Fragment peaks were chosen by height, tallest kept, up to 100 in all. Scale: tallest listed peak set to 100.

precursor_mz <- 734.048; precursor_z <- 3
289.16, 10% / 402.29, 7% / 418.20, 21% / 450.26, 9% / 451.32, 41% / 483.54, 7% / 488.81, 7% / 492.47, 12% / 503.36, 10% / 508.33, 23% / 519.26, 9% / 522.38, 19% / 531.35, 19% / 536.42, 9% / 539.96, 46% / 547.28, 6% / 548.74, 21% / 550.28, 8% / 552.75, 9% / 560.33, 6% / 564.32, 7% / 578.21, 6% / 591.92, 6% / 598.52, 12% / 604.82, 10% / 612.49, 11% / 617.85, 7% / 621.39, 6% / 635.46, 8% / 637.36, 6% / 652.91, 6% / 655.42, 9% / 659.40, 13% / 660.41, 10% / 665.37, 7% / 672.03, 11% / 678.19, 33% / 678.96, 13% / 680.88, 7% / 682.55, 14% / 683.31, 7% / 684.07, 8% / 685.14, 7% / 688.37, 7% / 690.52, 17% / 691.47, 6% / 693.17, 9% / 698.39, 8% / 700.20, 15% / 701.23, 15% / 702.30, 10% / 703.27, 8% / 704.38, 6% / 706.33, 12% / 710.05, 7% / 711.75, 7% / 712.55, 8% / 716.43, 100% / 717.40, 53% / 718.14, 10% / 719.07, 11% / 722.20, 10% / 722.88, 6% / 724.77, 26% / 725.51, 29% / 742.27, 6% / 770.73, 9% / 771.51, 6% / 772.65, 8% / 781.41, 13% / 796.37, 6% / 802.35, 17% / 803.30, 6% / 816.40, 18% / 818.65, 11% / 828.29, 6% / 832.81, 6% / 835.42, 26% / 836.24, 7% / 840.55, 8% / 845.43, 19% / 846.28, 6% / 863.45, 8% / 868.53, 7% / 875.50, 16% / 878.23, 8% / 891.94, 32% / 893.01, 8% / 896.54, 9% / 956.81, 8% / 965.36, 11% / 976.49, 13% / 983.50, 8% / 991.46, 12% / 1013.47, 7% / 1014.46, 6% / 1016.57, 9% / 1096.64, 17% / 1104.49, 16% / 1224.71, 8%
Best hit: [+304.2071]-TIYVDSLQMQGEIENR
Assignment confidence: very high
Elemental formula: C88[13C]7H155N23[15N]2O32S | Bond coverage: 11 of 15 | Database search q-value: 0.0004 | Protein match: Tyrosine-protein kinase transmembrane receptor ROR2 (ROR2, Q01974) | Species: Homo sapiens | Measured neutral mass: 2199.122 Da | Residues whose order the peaks leave open: T1-Y3, G11-E12, N15-R16
Interpreted peaks: 717.40 (y6); 678.19 (b9++); 891.94 (b13++); 835.42 (b12++); 418.20 (y3); 845.43 (y7); 531.35 (y4); 1096.64 (b7); 1104.49 (y9); 682.55 (b3); 976.49 (y8); 781.41 (b4); 289.16 (y2); 896.54 (b5); 552.75 (y9++); 1224.71 (b8); 983.50 (b6); 488.81 (y8++); 868.53 (a5); 846.28 (y7 13C); 652.91 (y11++)

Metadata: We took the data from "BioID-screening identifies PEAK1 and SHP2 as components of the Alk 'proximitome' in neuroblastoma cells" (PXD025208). Organism of origin: Homo sapiens. Experimental condition: strain: neuroblastoma cell line expressing inducible ALK-BirA*; material: cells; extract: streptavidin pull-down of biotinylated proteins. Digested with trypsin. Tandem mass spectra were obtained on Orbitrap Fusion Lumos by means of CID fragmentation. Fragments were measured at unit resolution, so match them within 0.5 m/z.